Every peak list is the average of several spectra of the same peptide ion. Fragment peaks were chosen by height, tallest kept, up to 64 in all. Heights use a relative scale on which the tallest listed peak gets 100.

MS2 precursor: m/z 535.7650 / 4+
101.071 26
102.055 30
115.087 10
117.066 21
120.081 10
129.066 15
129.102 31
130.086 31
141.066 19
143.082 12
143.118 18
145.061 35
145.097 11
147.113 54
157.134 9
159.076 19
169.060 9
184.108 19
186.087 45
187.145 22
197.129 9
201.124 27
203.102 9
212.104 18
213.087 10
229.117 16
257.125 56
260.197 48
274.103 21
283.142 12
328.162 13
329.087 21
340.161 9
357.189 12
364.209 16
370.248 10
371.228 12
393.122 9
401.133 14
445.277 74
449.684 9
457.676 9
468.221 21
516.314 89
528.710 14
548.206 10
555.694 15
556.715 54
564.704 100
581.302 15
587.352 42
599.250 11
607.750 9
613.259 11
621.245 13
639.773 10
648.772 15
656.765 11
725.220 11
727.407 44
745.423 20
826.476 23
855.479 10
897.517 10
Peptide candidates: {"SGETEDATIADLAVGTAAGQIK and a sodium ion in place of a proton (+21.982 Da), position not fixed by the fragments": "90%"}
Protein's organism: Escherichia coli
Annotation: 101.071: Imm-Q; 102.055: Imm-E; 117.066: a2; 129.102: y1-H2O; 130.086: y1-NH3; 145.061: b2; 147.113: y1; 257.125: internal AGQ; 260.197: y2; 274.103: b3; 328.162: internal AAGQ; 364.209: y8-H2O 2+; 370.248: y3-H2O; 371.228: y3-NH3; 445.277: y4; 516.314: y5; 587.352: y6; 727.407: y8-H2O; 745.423: y8; 826.476: y9-H2O; 897.517: y10-H2O

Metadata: Biological source: Escherichia coli. The method of fragmentation was HCD.